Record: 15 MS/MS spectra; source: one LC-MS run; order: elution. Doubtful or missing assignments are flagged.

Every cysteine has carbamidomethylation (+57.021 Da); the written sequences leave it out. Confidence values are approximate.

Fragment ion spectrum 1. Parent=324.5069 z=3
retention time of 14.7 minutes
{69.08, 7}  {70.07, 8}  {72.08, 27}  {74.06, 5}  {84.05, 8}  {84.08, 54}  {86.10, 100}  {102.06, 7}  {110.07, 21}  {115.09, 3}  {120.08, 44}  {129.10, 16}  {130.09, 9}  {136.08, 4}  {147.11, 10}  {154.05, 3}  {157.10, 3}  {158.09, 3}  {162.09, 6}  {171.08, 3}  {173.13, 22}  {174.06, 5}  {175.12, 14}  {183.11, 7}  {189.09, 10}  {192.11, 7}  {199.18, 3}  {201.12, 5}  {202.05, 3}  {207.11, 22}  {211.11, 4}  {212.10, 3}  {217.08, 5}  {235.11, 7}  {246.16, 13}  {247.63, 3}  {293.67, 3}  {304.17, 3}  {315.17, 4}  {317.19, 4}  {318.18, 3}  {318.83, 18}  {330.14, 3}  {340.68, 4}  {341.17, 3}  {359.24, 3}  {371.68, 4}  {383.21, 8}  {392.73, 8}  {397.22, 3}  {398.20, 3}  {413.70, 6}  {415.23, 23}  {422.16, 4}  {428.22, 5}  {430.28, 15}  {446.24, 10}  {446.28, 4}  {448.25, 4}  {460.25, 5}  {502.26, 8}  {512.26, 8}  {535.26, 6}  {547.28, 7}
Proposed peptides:
1. KAM[Oxidation]LAM[Oxidation]FK 70%
2. other 30%
Ion assignments:
74.06: y1++
84.08: immonium K-NH3
86.10: immonium L/I
120.08: immonium F
129.10: y1-H2O
130.09: y1-NH3
147.11: y1
183.11: b2-NH3
318.83: p-NH3+++
330.14: b3-NH3
413.70: y7-NH3++
448.25: y4-CH4SO
460.25: b4
512.26: y4

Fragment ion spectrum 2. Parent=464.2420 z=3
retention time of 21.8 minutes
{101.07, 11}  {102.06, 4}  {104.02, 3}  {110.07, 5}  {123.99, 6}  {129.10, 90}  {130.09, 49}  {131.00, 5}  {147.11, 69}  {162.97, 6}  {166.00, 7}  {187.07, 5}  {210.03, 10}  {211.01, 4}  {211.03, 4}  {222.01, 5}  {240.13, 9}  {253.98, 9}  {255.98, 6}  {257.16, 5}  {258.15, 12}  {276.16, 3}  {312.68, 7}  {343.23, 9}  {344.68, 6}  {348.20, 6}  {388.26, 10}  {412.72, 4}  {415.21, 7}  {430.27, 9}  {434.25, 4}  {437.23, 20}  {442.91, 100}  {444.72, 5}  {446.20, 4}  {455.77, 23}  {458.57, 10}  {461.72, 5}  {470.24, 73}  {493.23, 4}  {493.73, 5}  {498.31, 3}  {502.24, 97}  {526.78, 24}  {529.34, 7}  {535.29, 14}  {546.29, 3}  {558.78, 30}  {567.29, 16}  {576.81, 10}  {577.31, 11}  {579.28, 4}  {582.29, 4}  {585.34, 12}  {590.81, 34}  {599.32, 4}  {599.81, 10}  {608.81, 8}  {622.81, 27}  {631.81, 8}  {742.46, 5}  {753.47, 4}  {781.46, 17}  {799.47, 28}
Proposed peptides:
1. RLM[Oxidation]RDAEDLQK 98%
Ion assignments:
101.07: immonium Q
102.06: immonium E
129.10: y1-H2O
130.09: y1-NH3
147.11: y1
257.16: y2-H2O
258.15: y2-NH3
344.68: b5++
388.26: y3
442.91: p-CH4SO+++
444.72: b7++
458.57: p-NH3+++
493.23: b8-H2O++
493.73: b8-NH3++
502.24: b8++
558.78: b9++
608.81: y10-H2O++
622.81: b10++
Probable co-eluting peptide: KGNVVSPVK/2 at m/z 464.29, with y3 343.23, y4 430.27, b5 498.31, y5 529.34, b6 585.34, b8 781.46, y8 799.47

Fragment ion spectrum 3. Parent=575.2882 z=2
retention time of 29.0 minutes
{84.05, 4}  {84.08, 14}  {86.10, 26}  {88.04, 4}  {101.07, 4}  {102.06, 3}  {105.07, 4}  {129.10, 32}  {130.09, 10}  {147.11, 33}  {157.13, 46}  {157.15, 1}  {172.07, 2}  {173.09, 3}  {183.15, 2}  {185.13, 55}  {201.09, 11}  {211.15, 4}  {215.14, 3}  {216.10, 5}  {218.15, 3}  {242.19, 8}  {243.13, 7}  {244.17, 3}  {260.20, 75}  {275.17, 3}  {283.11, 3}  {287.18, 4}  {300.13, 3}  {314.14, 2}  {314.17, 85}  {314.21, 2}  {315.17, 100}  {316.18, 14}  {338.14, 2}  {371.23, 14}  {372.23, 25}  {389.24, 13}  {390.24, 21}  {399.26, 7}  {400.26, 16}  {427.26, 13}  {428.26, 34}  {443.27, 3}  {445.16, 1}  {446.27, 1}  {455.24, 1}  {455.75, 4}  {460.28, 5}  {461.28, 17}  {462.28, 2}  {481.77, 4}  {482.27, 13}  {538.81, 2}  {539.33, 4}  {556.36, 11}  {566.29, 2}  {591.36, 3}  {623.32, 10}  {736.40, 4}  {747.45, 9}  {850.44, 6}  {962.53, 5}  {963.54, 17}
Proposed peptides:
1. NGQNLGYQGAK 90%
Ion assignments:
84.05: immonium Q-NH3
84.08: immonium K-NH3
86.10: immonium L/I
101.07: immonium Q
129.10: y1-H2O
130.09: y1-NH3
147.11: y1
172.07: b2
218.15: y2
275.17: y3
283.11: b3-NH3
300.13: b3
566.29: y5
623.32: y6
736.40: y7
850.44: y8

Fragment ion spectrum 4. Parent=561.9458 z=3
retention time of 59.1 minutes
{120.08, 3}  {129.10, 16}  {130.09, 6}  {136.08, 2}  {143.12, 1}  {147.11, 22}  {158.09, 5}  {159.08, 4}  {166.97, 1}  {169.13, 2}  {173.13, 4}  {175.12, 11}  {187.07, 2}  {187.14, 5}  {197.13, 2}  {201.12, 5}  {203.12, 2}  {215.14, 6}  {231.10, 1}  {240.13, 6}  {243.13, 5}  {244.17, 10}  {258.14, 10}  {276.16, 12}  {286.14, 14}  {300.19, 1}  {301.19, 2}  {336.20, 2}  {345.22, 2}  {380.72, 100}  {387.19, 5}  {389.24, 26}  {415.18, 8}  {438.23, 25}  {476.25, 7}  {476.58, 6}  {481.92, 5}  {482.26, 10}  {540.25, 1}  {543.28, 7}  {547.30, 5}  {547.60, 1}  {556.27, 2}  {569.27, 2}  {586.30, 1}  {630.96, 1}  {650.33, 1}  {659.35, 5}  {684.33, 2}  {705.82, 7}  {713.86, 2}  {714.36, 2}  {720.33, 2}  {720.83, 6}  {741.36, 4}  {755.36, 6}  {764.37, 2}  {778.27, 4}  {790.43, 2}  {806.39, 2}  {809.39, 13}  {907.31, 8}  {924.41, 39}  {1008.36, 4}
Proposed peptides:
1. [Gln->pyro-Glu]-QEPVRTDDGRAMAVR 90%
Ion assignments:
158.09: y1-NH3
169.13: int(PV-CO)
175.12: y1
197.13: int(PV)
345.22: y3
380.72: y7++
438.23: y8++
481.92: y13+++
547.30: y5
556.27: p-NH3+++
569.27: b10++
684.33: int(PVRTDD)
705.82: b13++
713.86: y13-NH3++
714.36: y13-NH3++ M+1
755.36: b14++
809.39: b7
924.41: b8

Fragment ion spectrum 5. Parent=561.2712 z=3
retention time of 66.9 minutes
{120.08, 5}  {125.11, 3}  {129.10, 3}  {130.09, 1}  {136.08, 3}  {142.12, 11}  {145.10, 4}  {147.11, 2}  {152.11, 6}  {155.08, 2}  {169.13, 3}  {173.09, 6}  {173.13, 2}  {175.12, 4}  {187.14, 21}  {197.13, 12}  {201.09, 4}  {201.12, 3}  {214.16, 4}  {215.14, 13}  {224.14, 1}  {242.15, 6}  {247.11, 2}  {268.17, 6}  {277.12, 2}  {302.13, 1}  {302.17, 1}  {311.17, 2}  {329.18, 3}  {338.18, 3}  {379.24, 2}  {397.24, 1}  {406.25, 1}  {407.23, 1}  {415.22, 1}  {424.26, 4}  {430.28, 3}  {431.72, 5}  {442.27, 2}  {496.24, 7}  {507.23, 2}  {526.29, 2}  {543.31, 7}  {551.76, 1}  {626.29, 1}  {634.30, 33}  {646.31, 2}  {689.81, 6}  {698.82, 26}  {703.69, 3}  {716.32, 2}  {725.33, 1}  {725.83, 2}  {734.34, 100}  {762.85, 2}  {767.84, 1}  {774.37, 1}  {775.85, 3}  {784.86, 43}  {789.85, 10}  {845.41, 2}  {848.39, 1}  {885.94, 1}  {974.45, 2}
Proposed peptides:
1. LTAEFEEAQRTACR 99%
Ion assignments:
120.08: immonium F
145.10: int(TA-CO)
155.08: int(TA-H2O)
173.09: int(TA)
175.12: y1
187.14: a2
197.13: b2-H2O
201.09: int(AE)
215.14: b2
268.17: b3-H2O
277.12: int(EF)
302.13: int(TAE)
415.22: b4
431.72: y7++
496.24: y8++
507.23: y4
551.76: y9-H2O++
634.30: y10++
646.31: y5-NH3
689.81: y11-H2O++
698.82: y11++
725.33: y12-H2O++
725.83: y12-NH3++
734.34: y12++
774.37: y6-NH3
775.85: y13-H2O++
784.86: y13++
845.41: y7-NH3
974.45: y8-NH3

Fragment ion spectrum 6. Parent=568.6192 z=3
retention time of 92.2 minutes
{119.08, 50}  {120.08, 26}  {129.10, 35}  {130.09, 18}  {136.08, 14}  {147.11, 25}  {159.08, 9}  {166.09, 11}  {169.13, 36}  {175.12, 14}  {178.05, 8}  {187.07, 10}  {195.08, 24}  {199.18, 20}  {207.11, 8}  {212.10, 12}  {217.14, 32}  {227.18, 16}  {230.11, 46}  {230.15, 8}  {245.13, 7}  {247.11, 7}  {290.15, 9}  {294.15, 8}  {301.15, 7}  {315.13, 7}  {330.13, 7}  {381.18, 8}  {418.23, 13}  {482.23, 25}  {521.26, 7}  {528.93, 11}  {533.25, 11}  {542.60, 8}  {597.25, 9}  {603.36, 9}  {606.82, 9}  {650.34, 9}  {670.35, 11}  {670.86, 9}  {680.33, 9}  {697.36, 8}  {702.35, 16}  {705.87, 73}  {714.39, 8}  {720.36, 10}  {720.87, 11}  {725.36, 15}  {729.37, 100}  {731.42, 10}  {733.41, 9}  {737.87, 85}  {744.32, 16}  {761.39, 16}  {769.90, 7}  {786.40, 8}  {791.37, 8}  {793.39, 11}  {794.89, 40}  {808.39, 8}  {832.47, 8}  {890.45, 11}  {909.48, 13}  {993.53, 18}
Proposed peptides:
1. TQAYRLVQFDTSM[Oxidation]K 99%
Ion assignments:
120.08: immonium F
129.10: y1-H2O
130.09: y1-NH3
136.08: immonium Y
147.11: y1
212.10: b2-H2O
230.11: b2
230.15: y2-CH4SO
294.15: y2
301.15: b3
381.18: y3
418.23: y4-CH4SO
482.23: y4
533.25: y5-CH4SO
597.25: y5
680.33: y6-CH4SO
702.35: y11++
705.87: y12-CH4SO++
737.87: y12++
744.32: y6
793.39: y13-NH3++
808.39: y7-CH4SO
832.47: b7

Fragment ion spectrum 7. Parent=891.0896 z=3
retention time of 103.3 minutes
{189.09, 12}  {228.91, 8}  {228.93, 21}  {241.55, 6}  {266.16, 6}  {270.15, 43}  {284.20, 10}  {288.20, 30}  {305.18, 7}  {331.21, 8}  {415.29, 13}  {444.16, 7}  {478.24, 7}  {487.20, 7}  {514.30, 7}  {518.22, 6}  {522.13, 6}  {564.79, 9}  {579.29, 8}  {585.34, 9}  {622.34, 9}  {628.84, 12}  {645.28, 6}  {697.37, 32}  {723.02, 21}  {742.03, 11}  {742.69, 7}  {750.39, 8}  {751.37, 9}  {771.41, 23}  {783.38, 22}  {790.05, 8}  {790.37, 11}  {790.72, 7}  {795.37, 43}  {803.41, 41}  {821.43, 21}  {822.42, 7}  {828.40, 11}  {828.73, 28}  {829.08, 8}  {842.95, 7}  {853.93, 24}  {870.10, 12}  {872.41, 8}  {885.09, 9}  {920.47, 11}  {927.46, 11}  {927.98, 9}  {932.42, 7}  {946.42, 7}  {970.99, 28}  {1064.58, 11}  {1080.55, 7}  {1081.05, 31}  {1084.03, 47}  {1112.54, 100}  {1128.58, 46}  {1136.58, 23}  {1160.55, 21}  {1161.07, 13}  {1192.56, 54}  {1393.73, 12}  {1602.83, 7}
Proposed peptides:
1. STVCGPESFTPDHKPLM[Oxidation]GEAPELR 99%
Ion assignments:
189.09: b2
266.16: int(HK)
270.15: b3-H2O
288.20: y2
444.16: int(CGPE)
487.20: b5-H2O
514.30: y4
564.79: y10++
585.34: y5
628.84: y11++
697.37: y12++
771.41: y7
795.37: y21+++
803.41: y14++
828.40: y22+++
828.73: y22+++ M+1
853.93: y15++
885.09: p-H2O+++
927.46: y16++
970.99: y17++
1064.58: y10-CH4SO
1084.03: y19++
1112.54: y20++
1128.58: y10
1192.56: y21++
1393.73: y12

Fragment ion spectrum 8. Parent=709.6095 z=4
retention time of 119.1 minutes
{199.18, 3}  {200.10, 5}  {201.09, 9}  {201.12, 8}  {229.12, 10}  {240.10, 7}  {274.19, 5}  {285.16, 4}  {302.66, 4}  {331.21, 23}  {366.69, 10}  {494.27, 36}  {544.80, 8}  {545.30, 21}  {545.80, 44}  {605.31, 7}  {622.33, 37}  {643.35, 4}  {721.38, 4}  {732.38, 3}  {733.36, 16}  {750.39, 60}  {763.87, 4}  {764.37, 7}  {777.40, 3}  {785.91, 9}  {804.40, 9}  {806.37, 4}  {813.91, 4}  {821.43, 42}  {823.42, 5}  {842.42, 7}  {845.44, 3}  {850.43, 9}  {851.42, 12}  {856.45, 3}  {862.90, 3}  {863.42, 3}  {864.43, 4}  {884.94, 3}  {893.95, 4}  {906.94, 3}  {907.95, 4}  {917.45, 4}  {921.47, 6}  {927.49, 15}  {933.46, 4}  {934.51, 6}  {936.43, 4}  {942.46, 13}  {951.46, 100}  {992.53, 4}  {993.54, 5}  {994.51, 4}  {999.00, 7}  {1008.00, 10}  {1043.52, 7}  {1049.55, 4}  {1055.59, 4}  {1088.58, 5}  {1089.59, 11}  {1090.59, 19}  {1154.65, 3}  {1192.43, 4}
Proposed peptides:
1. AEGSEIRLAKVDATEESDLAQQYGVR 99%
Ion assignments:
200.10: int(AQ)
201.09: b2
201.12: int(DL-CO)
229.12: int(DL)
240.10: b3-H2O
274.19: y2
331.21: y3
494.27: y4
605.31: y5-NH3
622.33: y5
721.38: b14++
733.36: y6-NH3
750.39: y6
785.91: b15++
804.40: y7-NH3
821.43: y7
850.43: b16++
856.45: b8
884.94: b17-H2O++
893.95: b17++
927.49: b9
934.51: y8
942.46: b18-H2O++
951.46: b18++
999.00: b19-H2O++
1008.00: b19++
1043.52: b20++
1049.55: y9
1055.59: b10
1154.65: b11

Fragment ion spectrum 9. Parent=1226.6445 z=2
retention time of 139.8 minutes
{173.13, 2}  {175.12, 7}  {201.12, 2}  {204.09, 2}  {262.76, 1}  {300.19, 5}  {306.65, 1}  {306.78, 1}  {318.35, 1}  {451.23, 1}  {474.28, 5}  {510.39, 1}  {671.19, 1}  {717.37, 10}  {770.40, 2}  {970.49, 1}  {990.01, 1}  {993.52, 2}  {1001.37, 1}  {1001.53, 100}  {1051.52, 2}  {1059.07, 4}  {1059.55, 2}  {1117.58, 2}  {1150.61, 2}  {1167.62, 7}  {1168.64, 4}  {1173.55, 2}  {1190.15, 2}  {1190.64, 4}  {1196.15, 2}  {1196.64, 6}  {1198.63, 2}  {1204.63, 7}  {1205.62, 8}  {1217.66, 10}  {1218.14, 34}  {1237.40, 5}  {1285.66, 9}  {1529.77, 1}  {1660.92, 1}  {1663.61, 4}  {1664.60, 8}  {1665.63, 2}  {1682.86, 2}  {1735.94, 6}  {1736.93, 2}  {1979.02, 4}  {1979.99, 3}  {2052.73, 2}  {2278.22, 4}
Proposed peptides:
1. VVHDYRQGIVPAGLTENELWR 90%
Ion assignments:
175.12: y1
451.23: b4
474.28: y3
717.37: y5
770.40: b6
990.01: b18++
1001.53: y17++
1051.52: b9-NH3
1117.58: y9
1150.61: b10-NH3
1167.62: b10
1217.66: p-H2O++
1218.14: p-NH3++
1285.66: y11
1682.86: y15
1735.94: b16
1979.02: b18
2278.22: b20

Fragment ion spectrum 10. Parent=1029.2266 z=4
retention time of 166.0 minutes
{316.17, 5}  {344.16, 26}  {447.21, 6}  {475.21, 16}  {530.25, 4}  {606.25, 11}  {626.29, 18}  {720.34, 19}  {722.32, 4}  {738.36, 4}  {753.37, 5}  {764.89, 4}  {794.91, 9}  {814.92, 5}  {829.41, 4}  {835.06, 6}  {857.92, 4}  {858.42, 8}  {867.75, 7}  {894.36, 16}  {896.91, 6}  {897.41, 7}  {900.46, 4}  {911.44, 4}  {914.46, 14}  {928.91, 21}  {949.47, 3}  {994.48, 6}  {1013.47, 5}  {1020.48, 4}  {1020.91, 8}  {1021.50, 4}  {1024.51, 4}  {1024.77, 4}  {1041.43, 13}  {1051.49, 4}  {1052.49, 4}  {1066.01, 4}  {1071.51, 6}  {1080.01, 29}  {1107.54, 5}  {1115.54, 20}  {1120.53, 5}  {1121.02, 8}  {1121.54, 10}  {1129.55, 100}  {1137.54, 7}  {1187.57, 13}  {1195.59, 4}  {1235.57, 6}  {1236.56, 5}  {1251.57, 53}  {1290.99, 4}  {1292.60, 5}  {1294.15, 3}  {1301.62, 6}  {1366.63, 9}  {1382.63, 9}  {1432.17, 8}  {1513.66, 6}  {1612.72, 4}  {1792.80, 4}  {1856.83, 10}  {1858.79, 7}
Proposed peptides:
1. TRAFITHSGSHGIYEGICNGVPM[Oxidation]VMMPLFGDQM[Oxidation]DNAK 85%
2. other 15%
Ion assignments:
344.16: int(VPM[Oxidation])
447.21: y4
475.21: int(PM[Oxidation]VM)
606.25: int(PM[Oxidation]VMM)
626.29: y11++
720.34: b20+++
722.32: y6
753.37: b21+++
764.89: b14++
829.41: b15++
857.92: b16++
858.42: b16++ M+1
867.75: b24+++
894.36: y8
896.91: y16-CH4SO++
897.41: y16-CH4SO++ M+1
911.44: b25+++
914.46: b17++
928.91: y16++
994.48: b18++
1041.43: y9
1051.49: b19++
1071.51: b20-NH3++
1080.01: b20++
1120.53: b21-H2O++
1121.02: b21-NH3++
1129.55: b21++
1187.57: y11-CH4SO
1195.59: b11
1235.57: b12-NH3
1251.57: y11
1292.60: b24-NH3++
1366.63: b25++
1382.63: y12
1432.17: b26++
1513.66: y13
1612.72: y14
1792.80: y16-CH4SO
1856.83: y16

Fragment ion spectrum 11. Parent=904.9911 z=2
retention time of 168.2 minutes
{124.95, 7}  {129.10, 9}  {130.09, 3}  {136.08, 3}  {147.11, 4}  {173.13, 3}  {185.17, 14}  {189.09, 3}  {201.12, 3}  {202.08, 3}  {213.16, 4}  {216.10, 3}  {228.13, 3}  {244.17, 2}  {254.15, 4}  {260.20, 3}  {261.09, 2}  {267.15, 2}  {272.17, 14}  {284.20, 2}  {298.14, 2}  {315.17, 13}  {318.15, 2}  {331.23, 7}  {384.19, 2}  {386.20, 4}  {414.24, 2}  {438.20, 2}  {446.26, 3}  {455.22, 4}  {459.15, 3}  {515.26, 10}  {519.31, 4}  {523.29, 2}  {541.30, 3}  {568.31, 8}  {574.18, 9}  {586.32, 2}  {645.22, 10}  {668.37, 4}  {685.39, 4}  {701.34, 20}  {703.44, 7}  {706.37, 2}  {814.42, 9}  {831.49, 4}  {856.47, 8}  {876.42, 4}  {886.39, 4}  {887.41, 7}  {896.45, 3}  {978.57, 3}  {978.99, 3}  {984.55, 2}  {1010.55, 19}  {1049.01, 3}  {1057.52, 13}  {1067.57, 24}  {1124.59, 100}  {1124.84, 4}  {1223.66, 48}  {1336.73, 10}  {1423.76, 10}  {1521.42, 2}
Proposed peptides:
1. ASLNSLVGGPVIWGGEPR 99%
Ion assignments:
173.13: int(SL-CO)
185.17: int(LV-CO)
201.12: int(SL)
202.08: int(NS)
213.16: int(LV)
228.13: int(LN)
244.17: a3
254.15: b3-H2O
272.17: y2
315.17: int(SLN)
384.19: y3-NH3
386.20: b4
414.24: int(NSLV)
455.22: b5-H2O
515.26: y5
568.31: b6-H2O
586.32: b6
668.37: b7-NH3
685.39: b7
701.34: y6
814.42: y7
1010.55: y9
1067.57: y10
1124.59: y11
1223.66: y12
1336.73: y13
1423.76: y14

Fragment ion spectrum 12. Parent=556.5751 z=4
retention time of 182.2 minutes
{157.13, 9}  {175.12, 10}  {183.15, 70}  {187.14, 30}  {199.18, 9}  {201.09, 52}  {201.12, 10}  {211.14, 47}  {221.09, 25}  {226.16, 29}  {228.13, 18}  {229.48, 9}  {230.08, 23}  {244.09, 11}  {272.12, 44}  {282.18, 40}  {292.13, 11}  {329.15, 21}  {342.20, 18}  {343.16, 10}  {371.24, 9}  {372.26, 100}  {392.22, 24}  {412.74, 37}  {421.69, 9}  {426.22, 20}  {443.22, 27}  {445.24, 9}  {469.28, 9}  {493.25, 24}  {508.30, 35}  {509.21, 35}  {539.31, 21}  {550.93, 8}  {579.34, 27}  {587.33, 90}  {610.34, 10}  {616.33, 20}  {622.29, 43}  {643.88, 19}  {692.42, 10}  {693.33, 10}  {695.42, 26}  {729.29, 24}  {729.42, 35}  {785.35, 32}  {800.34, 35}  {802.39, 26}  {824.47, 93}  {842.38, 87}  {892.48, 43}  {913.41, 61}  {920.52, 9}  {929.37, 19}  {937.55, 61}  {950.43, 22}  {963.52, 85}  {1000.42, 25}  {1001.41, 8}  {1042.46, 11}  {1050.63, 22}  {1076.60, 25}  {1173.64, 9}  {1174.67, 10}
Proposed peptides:
1. TLRPLNELLPLAYIEDPKK 99%
Ion assignments:
183.15: int(PL-CO)
187.14: a2
211.14: int(PL)
226.16: int(PK)
228.13: int(LN)
244.09: int(NE)
282.18: int(PLA)
371.24: b3
372.26: y3
412.74: b7++
445.24: int(PLAY)
469.28: b8++
587.33: y10++
616.33: y5
643.88: y11++
695.42: b6
729.42: y6
892.48: y7
920.52: b8-NH3
937.55: b8
963.52: y8
1050.63: b9
1076.60: y9

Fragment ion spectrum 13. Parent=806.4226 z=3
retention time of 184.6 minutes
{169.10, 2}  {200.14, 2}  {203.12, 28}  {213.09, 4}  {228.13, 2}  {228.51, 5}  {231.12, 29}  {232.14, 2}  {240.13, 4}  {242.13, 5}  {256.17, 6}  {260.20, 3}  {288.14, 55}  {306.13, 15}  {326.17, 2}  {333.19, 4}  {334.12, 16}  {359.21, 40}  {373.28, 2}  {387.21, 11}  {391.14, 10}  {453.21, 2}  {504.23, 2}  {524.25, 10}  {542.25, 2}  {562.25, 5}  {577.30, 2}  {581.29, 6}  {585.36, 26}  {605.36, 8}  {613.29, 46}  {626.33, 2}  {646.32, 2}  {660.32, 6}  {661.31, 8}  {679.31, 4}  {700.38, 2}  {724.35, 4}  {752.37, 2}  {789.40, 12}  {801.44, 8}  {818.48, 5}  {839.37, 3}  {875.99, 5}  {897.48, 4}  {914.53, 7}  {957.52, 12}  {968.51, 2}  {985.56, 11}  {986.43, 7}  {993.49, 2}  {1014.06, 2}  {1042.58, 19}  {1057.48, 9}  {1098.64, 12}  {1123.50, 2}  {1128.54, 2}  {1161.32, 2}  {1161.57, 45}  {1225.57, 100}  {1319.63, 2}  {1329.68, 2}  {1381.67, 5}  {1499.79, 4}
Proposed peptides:
1. M[Oxidation]WGLYDGRQPVLAITDPDIIK 99%
Ion assignments:
260.20: y2
306.13: a2
326.17: int(PDI)
334.12: b2
373.28: y3
391.14: b3
504.23: b4
562.25: b9++
585.36: y5
660.32: b11++
700.38: y6
752.37: b13++
801.44: y7
818.48: y15++
875.99: y16++
914.53: y8
957.52: y17++
968.51: y9-NH3
985.56: y9
1014.06: y18++
1042.58: y19++
1098.64: y10
1123.50: b9
1319.63: b11
Probable co-eluting peptide: MVGVPAAFDM[Oxidation]MLTGR/2 at m/z 806.39, with b2 231.12, y2 232.14, b3 288.14, y3 333.19, b4 387.21, b7 626.33, y6 724.35, y7 839.37, y9 1057.48, y11 1225.57

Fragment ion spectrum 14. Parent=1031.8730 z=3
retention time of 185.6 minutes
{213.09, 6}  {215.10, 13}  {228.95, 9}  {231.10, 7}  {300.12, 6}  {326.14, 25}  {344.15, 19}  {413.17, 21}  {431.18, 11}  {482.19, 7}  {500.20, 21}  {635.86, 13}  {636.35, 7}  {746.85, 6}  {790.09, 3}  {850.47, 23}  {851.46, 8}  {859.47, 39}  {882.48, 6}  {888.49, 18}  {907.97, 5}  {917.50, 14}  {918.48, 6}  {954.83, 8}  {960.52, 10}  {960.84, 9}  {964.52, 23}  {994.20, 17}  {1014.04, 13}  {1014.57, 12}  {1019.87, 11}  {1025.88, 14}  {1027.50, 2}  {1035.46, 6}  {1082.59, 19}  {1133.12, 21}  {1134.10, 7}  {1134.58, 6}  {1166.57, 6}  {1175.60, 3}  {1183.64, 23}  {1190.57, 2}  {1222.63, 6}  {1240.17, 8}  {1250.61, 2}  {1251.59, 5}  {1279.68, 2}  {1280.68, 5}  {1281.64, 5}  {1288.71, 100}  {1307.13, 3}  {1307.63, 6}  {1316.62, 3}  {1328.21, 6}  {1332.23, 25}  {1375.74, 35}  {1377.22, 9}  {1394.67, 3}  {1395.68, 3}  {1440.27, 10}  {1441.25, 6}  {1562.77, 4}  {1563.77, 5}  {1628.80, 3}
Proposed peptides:
1. [Acetyl]-ATESSPLTTHVLDTASGLPAQGLCLRLSR 90%
Ion assignments:
213.09: int(TE-H2O)
215.10: b2
231.10: int(TE)
326.14: b3-H2O
344.15: b3
413.17: b4-H2O
431.18: b4
500.20: b5-H2O
635.86: y11++
850.47: y16++
907.97: y17++
964.52: y18++
994.20: y28+++
1014.04: y19++
1025.88: p-H2O+++
1082.59: y20++
1133.12: y21++
1166.57: b11
1183.64: y22++
1240.17: y23++
1279.68: y24-H2O++
1288.71: y24++
1332.23: y25++
1375.74: y26++
1394.67: b13
1395.68: b13 M+1
1440.27: y27++

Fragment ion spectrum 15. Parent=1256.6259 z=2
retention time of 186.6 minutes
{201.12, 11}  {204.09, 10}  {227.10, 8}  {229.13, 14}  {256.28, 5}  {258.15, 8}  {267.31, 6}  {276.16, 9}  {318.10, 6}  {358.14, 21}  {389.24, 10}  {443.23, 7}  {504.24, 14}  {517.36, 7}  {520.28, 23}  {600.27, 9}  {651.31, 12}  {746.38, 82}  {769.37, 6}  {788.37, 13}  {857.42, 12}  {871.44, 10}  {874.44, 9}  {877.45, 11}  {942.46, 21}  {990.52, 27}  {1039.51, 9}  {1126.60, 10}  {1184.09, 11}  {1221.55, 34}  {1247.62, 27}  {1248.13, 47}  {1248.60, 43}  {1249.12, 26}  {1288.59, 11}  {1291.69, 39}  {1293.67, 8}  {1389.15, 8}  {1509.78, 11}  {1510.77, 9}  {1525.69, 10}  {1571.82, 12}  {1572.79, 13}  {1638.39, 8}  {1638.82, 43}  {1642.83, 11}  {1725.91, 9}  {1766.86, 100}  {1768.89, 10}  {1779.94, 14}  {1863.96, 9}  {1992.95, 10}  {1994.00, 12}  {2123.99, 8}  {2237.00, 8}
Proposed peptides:
1. GSINAMRFLTTVSMEQPEMLEK 90%
Ion assignments:
201.12: int(SI)
227.10: int(PE)
258.15: b3
276.16: y2
358.14: int(PEM)
389.24: y3
443.23: b5
520.28: y4
600.27: int(PEMLE)
746.38: y6
857.42: y7-NH3
874.44: y7
877.45: b8
990.52: b9
1221.55: y10
1247.62: p-H2O++
1248.13: p-H2O++ M+1
1291.69: b12
1509.78: b14
1638.82: b15
1766.86: b16
1992.95: b18
2123.99: b19

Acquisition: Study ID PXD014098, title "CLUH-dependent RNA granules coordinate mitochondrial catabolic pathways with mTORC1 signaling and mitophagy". Sample organism: Mus musculus. Experimental condition: material: primary hepatocytes; genotype: liver-specific Cluh knockout. The enzyme used for digestion was trypsin. The peptide ions were fragmented by HCD; the mass spectrometer was Q Exactive.